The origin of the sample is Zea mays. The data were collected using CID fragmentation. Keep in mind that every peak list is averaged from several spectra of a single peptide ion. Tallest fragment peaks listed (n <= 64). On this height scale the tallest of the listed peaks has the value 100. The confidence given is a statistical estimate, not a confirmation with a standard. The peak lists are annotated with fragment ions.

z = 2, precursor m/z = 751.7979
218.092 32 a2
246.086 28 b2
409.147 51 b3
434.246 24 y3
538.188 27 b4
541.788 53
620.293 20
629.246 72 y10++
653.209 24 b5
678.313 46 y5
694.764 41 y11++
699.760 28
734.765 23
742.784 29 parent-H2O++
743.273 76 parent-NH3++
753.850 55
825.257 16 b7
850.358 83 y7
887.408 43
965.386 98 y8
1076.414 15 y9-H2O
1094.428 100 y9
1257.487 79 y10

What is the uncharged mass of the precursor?
1501.581 Da = 2 × (m/z − 1.00728).

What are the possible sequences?
- NMYEDGDEDMKR [99%]

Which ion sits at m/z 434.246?
m/z 434.246 is y3: the last 3 residues (MKR), charge 1+.